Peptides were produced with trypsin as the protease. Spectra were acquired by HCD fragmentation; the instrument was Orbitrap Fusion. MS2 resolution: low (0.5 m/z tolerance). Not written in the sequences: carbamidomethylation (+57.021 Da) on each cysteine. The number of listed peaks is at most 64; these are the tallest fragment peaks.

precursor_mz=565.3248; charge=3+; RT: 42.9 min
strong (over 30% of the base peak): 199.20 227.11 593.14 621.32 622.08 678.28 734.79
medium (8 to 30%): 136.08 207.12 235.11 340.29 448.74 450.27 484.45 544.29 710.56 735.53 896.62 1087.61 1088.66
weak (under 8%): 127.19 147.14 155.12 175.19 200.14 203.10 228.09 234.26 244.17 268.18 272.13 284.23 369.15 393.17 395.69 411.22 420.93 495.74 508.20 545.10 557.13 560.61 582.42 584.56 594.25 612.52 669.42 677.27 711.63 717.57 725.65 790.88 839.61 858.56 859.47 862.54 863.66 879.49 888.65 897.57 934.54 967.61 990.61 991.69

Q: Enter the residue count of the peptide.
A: It has 17 residues.

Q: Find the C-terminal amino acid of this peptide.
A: R = arginine.

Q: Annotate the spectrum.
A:
mz,ion
175.19,y1
199.20,a2
227.11,b2
340.29,b3
495.74,y10++
544.29,y11++
593.14,y12++
621.32,y13++
677.27,y6
678.28,y14++
734.79,y15++
790.88,y16++
862.54,y8
863.66,y8 13C
990.61,y10
1087.61,y11

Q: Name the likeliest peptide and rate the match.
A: IILLGPPGAGKGTQSER
Estimated probability: 99%

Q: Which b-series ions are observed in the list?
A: b2 and b3.

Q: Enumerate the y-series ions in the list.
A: y1, y6, y8, y10, y11, y12, y13, y14, y15 and y16.

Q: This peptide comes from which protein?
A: Adenylate kinase (adk, A9W4R9), residues 3 to 19.

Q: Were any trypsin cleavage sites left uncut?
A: Missed after K11; count 1.